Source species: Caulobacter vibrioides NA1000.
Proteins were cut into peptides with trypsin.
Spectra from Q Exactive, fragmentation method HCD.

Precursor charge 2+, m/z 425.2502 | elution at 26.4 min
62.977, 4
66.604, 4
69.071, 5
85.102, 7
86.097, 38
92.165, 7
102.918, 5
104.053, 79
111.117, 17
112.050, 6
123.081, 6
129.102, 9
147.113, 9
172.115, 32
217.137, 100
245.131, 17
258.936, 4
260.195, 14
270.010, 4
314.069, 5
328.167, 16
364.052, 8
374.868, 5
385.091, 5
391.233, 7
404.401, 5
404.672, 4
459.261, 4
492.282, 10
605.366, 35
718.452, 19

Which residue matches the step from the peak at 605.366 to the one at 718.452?
Peak-to-peak difference 113.086; matches leucine or isoleucine (L/I), residue mass 113.084.

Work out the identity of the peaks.
86.097 [imm. L/I], 104.053 [imm. M], 129.102 [y1-H2O], 147.113 [y1], 217.137 [a2], 245.131 [b2], 260.195 [y2], 391.233 [y3], 459.261 [b4], 492.282 [y4], 605.366 [y5], 718.452 [y6]

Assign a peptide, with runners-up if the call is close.
MLLTMLK - confident

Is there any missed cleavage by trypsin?
No.